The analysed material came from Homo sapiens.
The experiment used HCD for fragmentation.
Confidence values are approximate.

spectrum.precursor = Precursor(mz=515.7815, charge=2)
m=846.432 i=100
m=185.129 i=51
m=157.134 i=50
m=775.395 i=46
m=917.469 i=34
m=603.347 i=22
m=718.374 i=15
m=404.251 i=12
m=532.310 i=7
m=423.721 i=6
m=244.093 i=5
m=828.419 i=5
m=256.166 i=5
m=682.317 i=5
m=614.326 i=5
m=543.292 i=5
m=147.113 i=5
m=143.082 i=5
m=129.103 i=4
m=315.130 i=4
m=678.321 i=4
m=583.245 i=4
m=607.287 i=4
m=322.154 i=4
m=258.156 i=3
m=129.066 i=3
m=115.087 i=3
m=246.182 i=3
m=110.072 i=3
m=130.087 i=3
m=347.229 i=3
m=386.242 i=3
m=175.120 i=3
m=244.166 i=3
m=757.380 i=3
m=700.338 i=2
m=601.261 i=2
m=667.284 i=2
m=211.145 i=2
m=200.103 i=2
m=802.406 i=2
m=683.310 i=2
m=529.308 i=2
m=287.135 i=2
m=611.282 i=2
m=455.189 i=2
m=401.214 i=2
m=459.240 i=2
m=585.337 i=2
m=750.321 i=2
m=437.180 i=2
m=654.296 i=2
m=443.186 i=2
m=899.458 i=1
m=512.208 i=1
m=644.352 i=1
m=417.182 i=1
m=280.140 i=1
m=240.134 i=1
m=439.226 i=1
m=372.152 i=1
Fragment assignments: y_1 = 147.113, y_2 = 246.182, y_3 = 347.229, y_4 = 404.251, y_5 = 532.310, y_6 = 603.347, y_7 = 718.374, y_8 = 775.395, y_9 = 846.432, y_9^2 = 423.721, y_10 = 917.469, y_10^2 = 459.240, b_2 = 185.129, b_3 = 256.166, y_1-18 = 129.103, y_1-17 = 130.087, y_4-18 = 386.242, y_6-18 = 585.337, y_8-18 = 757.380, y_9-18 = 828.419, y_10-18 = 899.458, a_2 = 157.134, int. AA-28 = 115.087, int. AG = 129.066, int. AA = 143.082, int. AQ = 200.103, int. AGD = 244.093, int. QGT = 287.135, int. DAQ = 315.130, int. GDAQ = 372.152
Peptide candidates:
* LAAGDAQGTVK (99%)
Modified residues: none
Monoisotopic mass: 1029.5455 Da
Precursor mass error: +2.9 ppm
Source protein: Cytoplasmic dynein 2 intermediate chain 2 (DYNC2I2, Q96EX3)
Position in protein: 498-508
Measured neutral mass: 1029.548 Da
Order not shown by the fragments: none